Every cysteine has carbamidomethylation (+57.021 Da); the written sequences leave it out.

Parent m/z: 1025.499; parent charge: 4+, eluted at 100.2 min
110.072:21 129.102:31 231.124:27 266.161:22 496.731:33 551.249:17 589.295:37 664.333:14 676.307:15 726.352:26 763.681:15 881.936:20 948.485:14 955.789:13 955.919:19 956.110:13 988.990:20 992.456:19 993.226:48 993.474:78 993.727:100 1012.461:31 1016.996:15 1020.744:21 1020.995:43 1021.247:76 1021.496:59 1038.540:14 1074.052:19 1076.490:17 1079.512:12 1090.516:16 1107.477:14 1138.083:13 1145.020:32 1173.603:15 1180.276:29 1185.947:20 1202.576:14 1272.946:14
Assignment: KHQVLEQALADYAQTIHQLAASSQDMIDHEHPESTR at M+1, probable, 85%
Elemental formula: C174H273N53O60S; Intensity explained: 70%; Backbone bonds with an ion: 13 of 35; From protein: Spectrin beta chain, non-erythrocytic 2 (SPTBN2, O15020); Observed mass: 4097.967 Da (M+1 peak); Order not fixed by the main ion series: Q3-V4, L5-D11, Y12-I16, A20-D25, M26-I27, H29-E30, P32-R36
What each peak is:
  589.295 y5
  726.352 y6
  992.456 y8
  496.731 y8++
  1107.477 y9
  676.307 y11++
  955.919 y17++
  1012.461 y18++
  1076.490 y19++
  1145.020 y20++
  763.681 y20+++
  955.789 y25+++
  1202.576 y32+++
  993.226 y35++++
  266.161 b2
  1020.744 precursor-H2O++++
  1020.995 precursor-NH3++++
  110.072 H immonium
  993.474 y35++++ isotope
  993.727 y35++++ 2nd isotope
  1021.247 precursor-NH3++++ isotope
  1021.496 precursor-NH3++++ 2nd isotope

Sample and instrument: Organism(s): Homo sapiens. Sample conditions: material: kidney tissue; method: LC-MS/MS, Q Exactive HF. Digested with trypsin. Peptide fragmentation: HCD.